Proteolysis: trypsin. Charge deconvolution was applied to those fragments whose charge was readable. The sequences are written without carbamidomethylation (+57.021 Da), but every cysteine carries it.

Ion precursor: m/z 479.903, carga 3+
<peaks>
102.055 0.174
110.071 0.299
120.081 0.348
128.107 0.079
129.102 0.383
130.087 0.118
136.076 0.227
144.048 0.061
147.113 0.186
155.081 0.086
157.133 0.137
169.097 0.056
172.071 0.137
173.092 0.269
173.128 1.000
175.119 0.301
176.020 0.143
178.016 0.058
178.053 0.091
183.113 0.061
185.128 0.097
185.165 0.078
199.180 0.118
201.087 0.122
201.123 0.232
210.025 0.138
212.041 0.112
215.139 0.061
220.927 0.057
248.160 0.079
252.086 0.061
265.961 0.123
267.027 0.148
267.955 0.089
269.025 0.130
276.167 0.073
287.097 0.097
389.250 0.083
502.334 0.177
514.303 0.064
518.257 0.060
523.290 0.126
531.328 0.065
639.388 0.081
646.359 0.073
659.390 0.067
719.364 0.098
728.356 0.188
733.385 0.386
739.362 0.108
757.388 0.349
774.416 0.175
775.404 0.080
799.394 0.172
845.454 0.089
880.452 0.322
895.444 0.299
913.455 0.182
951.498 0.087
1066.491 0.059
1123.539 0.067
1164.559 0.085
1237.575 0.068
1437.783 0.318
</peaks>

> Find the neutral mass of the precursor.
M = (m/z − 1.00728) × 3 = 1436.687 Da.

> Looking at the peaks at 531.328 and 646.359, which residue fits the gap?
Gap: 115.031 | Match: aspartate (D) | Residue mass: 115.027

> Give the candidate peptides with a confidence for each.
* SINGDAFSDEVKR (secure, 99%)

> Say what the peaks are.
102.055 [imm(E)], 120.081 [imm(F)], 173.128 [a2], 175.119 [y1], 183.113 [b2-H2O], 201.123 [b2], 287.097 [internal NGD], 514.303 [y4-NH3], 531.328 [y4], 646.359 [y5], 733.385 [y6], 880.452 [y7], 951.498 [y8], 1123.539 [y10], 1237.575 [y11]

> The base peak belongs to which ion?
The ion a2 accounts for m/z 173.128: the first 2 residues (SI), charge 1+, minus CO.

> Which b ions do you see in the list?
b2.

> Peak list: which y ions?
y1, y4, y5, y6, y7, y8, y10 and y11.